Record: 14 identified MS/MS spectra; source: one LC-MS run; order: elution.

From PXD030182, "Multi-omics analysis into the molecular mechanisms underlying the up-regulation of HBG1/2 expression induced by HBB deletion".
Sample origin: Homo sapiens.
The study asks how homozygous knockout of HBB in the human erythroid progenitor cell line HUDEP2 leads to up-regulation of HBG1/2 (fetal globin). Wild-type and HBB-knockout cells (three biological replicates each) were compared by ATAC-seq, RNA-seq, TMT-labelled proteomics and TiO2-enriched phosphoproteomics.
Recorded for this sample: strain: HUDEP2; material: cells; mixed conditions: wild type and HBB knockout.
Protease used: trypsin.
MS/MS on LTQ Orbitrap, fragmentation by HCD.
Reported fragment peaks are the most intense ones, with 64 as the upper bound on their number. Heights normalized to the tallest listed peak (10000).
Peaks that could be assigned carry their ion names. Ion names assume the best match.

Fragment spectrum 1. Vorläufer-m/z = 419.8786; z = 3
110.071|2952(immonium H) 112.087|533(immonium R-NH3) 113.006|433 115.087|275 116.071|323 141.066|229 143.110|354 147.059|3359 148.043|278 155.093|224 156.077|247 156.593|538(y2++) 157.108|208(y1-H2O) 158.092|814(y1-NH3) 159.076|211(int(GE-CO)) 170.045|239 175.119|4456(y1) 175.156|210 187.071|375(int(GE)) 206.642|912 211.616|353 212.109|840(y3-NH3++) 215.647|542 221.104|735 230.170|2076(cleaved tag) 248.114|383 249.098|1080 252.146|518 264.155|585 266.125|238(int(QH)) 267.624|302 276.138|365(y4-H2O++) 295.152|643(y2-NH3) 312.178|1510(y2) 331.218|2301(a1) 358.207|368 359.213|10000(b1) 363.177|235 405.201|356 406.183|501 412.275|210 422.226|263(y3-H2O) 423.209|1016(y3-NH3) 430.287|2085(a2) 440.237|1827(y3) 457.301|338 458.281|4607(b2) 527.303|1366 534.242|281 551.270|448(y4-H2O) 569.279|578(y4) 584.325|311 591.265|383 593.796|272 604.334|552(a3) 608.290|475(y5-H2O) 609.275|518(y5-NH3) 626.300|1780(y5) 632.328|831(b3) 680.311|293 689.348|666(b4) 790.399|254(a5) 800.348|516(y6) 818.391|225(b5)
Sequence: [+229.1629]-EVC[+71.0371]GEQHR [fairly confident]

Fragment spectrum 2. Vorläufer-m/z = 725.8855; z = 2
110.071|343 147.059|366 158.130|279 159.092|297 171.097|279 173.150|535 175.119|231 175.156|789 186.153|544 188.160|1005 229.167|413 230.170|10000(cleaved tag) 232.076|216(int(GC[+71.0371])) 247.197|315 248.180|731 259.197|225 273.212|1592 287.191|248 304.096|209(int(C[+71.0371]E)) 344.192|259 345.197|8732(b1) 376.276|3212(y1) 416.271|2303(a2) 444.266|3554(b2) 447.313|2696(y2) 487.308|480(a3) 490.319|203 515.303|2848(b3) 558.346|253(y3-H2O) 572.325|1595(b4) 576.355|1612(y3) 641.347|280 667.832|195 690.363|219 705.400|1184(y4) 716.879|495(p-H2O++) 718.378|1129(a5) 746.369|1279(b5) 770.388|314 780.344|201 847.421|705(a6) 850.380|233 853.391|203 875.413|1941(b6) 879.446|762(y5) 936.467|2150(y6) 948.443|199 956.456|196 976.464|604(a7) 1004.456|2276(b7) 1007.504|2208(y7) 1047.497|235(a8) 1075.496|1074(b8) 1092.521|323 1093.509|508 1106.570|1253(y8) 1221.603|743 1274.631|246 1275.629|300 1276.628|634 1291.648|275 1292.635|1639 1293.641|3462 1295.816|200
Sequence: [+229.1629]-DVAGC[+71.0371]EEAK[+229.1629] [fairly confident]

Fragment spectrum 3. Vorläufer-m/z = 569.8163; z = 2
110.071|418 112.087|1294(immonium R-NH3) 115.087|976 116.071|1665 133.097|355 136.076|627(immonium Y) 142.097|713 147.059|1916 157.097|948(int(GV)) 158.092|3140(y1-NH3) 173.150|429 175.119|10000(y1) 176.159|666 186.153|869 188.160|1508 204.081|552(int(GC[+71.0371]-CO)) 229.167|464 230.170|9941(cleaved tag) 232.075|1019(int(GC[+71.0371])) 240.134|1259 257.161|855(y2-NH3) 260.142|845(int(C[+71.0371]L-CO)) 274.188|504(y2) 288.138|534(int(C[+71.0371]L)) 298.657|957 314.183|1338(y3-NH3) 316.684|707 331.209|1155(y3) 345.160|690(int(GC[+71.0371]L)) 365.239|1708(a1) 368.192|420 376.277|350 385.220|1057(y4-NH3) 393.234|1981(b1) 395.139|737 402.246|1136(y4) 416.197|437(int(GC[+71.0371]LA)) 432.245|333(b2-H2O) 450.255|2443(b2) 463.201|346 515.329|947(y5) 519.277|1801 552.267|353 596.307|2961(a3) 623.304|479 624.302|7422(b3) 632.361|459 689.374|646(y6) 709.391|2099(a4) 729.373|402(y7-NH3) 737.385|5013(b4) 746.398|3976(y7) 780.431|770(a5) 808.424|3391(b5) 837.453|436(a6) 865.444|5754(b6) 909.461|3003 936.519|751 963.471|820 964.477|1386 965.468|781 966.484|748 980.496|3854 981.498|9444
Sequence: [+229.1629]-YGC[+71.0371]LAGVR [fairly confident]

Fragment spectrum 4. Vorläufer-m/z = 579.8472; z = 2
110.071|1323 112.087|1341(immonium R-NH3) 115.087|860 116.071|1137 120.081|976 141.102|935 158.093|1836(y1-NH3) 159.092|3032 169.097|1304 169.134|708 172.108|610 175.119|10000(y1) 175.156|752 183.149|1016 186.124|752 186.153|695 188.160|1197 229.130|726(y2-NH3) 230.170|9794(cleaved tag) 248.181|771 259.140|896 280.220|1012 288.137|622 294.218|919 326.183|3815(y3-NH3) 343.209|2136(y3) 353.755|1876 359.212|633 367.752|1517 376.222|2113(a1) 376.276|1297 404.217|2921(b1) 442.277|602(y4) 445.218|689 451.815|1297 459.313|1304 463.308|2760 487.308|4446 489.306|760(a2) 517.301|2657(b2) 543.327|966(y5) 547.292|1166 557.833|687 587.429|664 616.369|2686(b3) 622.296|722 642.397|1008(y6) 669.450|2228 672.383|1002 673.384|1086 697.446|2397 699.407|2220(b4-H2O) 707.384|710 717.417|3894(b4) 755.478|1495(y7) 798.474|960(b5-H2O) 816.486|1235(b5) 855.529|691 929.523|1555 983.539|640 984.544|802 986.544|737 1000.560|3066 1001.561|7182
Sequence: [+229.1629]-C[+71.0371]LVTVPAR [fairly confident]

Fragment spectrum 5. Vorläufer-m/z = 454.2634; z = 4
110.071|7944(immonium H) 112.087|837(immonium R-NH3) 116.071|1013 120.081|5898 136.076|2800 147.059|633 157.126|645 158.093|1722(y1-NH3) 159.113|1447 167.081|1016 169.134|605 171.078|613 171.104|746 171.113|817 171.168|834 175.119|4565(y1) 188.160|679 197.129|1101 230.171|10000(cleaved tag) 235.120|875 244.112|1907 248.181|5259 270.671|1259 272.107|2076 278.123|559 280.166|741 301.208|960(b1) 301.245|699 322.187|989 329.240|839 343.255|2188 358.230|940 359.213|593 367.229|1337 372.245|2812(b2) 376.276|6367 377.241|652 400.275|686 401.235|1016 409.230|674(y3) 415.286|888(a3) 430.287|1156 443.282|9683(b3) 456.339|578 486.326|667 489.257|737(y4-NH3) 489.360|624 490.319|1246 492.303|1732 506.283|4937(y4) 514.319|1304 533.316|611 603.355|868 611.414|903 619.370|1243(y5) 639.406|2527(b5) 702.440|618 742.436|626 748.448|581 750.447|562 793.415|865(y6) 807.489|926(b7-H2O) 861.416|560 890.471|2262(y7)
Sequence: [+229.1629]-AAAPVVSVPC[+71.0371]IPPHR [fairly confident]

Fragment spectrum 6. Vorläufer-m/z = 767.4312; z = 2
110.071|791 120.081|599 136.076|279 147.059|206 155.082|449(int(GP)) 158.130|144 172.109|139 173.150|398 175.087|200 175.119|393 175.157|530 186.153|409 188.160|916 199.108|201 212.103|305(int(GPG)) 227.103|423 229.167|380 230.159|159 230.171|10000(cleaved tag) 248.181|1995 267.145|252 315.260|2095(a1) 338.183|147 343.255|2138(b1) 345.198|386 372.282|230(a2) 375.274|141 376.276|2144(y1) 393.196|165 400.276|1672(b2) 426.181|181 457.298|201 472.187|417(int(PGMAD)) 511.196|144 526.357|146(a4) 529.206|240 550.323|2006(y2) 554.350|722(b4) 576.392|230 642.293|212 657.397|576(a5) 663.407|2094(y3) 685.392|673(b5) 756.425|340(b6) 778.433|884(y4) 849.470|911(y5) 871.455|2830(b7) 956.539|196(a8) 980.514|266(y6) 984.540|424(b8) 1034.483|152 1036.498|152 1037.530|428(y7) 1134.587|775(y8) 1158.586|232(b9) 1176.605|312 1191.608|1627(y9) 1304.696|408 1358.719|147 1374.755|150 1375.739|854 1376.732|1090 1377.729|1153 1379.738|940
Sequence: [+229.1629]-LGPGMADIC[+71.0371]K[+229.1629] [fairly confident]

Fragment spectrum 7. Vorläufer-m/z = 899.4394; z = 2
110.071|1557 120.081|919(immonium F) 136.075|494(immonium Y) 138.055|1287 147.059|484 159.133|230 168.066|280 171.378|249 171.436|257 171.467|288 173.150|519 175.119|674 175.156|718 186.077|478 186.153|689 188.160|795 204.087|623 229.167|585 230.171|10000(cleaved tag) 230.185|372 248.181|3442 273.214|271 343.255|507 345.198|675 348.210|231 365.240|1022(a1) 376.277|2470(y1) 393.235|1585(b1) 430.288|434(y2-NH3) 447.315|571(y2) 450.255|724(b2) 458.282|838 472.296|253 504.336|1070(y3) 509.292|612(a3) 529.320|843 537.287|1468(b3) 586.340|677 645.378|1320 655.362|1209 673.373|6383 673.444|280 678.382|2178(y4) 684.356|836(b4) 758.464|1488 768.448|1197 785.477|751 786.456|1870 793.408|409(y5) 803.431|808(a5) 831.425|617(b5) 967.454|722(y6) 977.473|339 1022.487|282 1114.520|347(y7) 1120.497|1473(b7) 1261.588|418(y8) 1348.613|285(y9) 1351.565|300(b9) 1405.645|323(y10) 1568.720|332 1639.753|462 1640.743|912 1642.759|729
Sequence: [+229.1629]-YGSFFC[+71.0371]DC[+71.0371]GAK[+229.1629] [fairly confident]

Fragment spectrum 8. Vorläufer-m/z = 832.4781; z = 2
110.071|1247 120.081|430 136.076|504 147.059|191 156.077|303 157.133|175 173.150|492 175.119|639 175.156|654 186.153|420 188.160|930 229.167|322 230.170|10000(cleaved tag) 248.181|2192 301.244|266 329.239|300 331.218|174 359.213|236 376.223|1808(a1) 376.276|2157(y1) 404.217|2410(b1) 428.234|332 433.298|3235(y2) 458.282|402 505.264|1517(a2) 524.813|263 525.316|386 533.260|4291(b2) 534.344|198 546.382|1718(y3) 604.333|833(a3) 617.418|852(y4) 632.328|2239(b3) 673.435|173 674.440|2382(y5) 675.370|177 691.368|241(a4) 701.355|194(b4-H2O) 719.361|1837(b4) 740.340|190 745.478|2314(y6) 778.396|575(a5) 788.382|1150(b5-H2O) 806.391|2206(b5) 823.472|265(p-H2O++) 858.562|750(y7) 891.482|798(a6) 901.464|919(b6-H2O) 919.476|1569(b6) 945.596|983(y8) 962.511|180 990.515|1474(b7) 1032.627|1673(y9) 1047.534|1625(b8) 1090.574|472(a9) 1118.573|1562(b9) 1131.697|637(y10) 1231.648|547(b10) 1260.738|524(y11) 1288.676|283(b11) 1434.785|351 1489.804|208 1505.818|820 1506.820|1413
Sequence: [+229.1629]-C[+71.0371]EVSSLAGALGK[+229.1629] [fairly confident]

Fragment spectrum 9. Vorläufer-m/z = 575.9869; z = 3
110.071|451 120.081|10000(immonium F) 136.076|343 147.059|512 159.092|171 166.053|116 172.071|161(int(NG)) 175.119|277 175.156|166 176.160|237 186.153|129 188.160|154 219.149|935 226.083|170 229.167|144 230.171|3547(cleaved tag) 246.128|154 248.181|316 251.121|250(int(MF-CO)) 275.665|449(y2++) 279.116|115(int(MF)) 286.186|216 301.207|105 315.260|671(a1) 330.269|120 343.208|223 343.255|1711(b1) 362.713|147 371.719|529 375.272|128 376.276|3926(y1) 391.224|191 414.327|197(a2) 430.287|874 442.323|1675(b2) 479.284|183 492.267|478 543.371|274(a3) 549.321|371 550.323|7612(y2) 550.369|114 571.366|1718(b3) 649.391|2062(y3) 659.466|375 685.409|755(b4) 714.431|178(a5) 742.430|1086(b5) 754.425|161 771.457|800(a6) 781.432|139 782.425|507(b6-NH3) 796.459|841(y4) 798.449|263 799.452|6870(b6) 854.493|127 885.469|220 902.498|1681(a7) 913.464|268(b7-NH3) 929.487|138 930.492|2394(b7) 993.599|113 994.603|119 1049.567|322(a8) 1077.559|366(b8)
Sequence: [+229.1629]-LVENGGMFVC[+71.0371]K[+229.1629] [fairly confident]

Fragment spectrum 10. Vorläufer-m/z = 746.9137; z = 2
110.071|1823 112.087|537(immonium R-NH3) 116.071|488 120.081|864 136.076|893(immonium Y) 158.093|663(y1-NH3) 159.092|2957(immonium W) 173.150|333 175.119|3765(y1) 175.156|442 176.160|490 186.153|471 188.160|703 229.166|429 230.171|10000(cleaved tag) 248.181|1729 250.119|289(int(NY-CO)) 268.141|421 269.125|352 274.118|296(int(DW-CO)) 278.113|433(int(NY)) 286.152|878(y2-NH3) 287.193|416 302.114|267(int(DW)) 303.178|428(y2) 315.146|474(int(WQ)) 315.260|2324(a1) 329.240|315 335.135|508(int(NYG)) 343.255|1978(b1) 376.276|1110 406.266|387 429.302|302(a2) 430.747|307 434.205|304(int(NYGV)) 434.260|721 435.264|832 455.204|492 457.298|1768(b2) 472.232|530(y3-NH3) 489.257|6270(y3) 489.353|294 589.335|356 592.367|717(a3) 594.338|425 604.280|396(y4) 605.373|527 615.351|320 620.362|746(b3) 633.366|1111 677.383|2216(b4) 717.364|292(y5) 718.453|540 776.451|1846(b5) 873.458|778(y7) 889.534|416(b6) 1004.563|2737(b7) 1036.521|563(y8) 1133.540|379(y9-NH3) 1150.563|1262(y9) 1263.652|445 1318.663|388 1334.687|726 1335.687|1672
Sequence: (tmt)-INYGVLDWQR [confident]

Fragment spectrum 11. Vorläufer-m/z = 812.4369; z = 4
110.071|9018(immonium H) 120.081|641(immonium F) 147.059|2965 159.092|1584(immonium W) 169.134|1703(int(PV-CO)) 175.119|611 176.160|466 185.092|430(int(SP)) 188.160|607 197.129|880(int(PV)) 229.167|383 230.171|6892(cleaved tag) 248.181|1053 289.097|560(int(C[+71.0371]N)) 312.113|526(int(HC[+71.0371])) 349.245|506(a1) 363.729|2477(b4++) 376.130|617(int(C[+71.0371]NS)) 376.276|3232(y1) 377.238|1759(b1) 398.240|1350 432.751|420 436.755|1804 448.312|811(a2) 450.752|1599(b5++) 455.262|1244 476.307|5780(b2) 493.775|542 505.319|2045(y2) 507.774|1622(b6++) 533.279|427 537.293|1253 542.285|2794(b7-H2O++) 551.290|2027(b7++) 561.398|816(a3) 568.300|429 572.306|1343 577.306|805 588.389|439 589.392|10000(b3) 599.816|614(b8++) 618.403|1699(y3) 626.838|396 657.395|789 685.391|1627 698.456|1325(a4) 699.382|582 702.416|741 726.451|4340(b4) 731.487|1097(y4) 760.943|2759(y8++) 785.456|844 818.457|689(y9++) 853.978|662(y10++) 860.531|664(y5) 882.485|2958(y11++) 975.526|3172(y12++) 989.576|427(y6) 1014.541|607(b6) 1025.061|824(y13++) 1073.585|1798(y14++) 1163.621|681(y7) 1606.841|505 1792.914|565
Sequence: [+229.1629]-FVIHC[+71.0371]NSPVWGADK[+229.1629]C[+71.0371]EELLEK[+229.1629] [fairly confident]

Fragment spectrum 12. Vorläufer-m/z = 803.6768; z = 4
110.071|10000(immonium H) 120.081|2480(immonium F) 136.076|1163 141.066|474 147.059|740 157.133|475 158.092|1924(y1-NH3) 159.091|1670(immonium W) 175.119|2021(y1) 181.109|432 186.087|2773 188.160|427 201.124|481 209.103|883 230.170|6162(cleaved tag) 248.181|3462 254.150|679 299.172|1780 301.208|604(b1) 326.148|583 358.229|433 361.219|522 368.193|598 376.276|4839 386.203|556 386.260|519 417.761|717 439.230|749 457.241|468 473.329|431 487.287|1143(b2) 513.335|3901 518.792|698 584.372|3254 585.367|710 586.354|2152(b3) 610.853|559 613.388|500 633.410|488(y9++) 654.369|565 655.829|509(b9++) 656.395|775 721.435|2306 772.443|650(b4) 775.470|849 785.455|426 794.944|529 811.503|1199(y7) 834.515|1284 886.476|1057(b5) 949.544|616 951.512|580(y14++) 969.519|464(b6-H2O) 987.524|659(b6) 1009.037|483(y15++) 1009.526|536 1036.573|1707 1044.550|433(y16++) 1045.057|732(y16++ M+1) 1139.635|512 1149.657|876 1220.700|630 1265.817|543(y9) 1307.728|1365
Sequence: [+229.1629]-AWVWNTHADFADEC[+71.0371]PK[+229.1629]PELLAIR [fairly confident]

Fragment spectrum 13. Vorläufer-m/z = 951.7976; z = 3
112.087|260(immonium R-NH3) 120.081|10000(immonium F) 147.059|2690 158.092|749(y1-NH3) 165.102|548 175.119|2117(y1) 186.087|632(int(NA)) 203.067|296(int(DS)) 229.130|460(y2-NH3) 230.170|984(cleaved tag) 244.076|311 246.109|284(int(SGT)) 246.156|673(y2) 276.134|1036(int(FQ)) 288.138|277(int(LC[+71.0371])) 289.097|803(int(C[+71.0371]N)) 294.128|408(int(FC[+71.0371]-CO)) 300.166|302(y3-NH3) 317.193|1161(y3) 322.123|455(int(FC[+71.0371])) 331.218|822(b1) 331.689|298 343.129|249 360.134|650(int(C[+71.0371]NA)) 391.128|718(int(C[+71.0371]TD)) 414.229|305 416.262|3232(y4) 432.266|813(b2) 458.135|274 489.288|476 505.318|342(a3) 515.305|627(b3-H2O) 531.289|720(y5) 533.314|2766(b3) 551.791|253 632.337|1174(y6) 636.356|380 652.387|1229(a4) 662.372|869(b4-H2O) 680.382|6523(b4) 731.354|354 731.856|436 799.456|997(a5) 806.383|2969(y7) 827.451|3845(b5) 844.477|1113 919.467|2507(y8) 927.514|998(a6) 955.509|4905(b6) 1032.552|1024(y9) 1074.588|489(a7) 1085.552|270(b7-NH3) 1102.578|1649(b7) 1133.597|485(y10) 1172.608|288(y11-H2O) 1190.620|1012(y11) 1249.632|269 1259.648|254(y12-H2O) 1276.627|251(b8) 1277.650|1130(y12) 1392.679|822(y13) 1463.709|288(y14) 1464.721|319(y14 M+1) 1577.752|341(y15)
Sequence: [+229.1629]-TTTFFQFC[+71.0371]NADSGTLLC[+71.0371]TDVAAR [fairly confident]

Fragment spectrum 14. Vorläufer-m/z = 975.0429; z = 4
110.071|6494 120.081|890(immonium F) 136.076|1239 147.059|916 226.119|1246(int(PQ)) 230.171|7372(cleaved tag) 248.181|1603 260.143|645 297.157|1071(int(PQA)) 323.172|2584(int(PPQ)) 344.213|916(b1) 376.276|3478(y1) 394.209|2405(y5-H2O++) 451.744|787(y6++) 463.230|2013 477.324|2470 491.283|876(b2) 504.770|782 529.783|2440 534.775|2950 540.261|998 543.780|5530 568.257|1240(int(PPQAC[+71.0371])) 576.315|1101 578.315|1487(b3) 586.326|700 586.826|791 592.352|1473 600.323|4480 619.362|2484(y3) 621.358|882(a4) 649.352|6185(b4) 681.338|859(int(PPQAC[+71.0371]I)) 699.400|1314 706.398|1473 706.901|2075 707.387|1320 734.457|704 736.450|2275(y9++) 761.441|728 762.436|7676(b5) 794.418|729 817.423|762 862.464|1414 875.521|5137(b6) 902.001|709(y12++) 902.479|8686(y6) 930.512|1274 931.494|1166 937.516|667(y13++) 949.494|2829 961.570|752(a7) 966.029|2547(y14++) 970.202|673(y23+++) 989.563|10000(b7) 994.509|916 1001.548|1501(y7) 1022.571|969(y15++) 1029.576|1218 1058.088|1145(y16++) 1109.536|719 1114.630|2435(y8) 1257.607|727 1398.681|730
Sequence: [+229.1629]-NFSAIINPPQAC[+71.0371]ILAIGASEDK[+229.1629]LVPADNEK[+229.1629] [fairly confident]